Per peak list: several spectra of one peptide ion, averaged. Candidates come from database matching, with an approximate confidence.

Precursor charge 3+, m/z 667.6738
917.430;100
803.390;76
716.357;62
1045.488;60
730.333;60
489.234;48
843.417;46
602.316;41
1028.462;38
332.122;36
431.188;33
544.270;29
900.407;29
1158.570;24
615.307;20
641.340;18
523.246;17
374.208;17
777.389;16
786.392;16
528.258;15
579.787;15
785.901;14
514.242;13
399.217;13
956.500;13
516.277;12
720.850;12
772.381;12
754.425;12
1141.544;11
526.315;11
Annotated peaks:
917.430,y8
803.390,y7
716.357,y6
1045.488,y9
730.333,b7
489.234,y4
843.417,b8
602.316,y5
1028.462,y9-NH3
332.122,b3
431.188,b4
544.270,b5
900.407,y8-NH3
1158.570,y10
615.307,b6
523.246,y9 2+
374.208,y3
777.389,y14-NH3 2+
786.392,y14 2+ M+1
579.787,y10 2+
785.901,y14 2+
514.242,y9-H2O 2+
399.217,int. VLAD
956.500,b9
516.277,a5
720.850,y13-NH3 2+
1141.544,y10-NH3
Peptide: AMEVLADILQNSNLDQAR
Certainty: 99%
Modified residues: none | Chemical formula: C83H141N25O30S | Cleavages seen: 13 of 17

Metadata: The sample material stems from Zea mays. The peptide ions were fragmented by CID.